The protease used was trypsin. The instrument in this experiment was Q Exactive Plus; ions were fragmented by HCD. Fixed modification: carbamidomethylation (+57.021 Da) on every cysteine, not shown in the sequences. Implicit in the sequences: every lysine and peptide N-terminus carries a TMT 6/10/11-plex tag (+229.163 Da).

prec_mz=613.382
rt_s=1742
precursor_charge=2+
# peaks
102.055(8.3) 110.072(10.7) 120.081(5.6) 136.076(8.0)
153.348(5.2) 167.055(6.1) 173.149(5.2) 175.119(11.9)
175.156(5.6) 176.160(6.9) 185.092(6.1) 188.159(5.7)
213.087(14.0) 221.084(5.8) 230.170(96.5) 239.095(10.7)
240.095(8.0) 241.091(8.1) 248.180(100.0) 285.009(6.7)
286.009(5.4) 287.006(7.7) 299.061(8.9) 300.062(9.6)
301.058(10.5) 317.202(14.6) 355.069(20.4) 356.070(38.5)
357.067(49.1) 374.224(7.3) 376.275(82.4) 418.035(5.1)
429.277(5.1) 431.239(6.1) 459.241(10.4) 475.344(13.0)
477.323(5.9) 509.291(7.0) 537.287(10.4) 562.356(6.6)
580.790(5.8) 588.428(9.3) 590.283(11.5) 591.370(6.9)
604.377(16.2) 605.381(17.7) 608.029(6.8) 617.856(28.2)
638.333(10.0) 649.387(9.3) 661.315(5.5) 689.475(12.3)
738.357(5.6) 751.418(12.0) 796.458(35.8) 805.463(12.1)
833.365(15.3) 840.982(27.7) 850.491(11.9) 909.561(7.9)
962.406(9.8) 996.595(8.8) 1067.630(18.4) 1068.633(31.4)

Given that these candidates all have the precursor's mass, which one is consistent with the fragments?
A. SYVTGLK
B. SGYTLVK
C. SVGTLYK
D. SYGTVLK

Option B, SGYTLVK.

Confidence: secure, 99%
Interpreted peaks: y1+ = 376.275, y2+ = 475.344, y3+ = 588.428, y4+ = 689.475, y6+ = 909.561, b1+ = 317.202, b2+ = 374.224, b3+ = 537.287, b4+ = 638.333, b5+ = 751.418, b6+ = 850.491, a3+ = 509.291, prec-H2O++ = 604.377, imm Y = 136.076, tag ion = 230.170